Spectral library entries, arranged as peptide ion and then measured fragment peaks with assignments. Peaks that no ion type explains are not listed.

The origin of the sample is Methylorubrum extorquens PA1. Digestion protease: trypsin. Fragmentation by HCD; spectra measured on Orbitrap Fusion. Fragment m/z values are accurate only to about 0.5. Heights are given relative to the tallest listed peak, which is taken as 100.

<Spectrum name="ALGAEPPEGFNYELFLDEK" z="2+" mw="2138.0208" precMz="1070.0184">
<productMz>120.24 129.16 147.17 157.21 185.16 242.15 258.10 276.15 285.18 313.15 414.19 442.15 504.20 651.50 764.60 801.26 849.86 1375.78</productMz>
<height>2 6 3 2 3 8 8 8 6 5 5 4 3 6 6 12 100 4</height>
<ion>"immonium F" "y1-H2O" "y1" "a2" "b2" "b3" "y2-H2O" "y2" "a4" "b4" "a5" "b5" "y4" "y5" "y6" "y13++" "y14++" "b13"</ion>
</Spectrum>
Certainty: secure

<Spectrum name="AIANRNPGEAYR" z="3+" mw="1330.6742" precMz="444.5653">
<productMz>157.05 175.13 185.14 409.12 410.19 538.69 574.54 595.32 596.52 631.04 640.43 692.39 693.37 945.47</productMz>
<height>31 5 6 6 1 9 100 4 1 6 4 6 3 3</height>
<ion>"y1-H2O or a2" "y1" "b2" "y3" "y3 iso1" "y9++" "y10++" "y5" "y5 iso1" "y11++" "b6" "y6" "y6 iso1" "y8-NH3"</ion>
</Spectrum>
Certainty: secure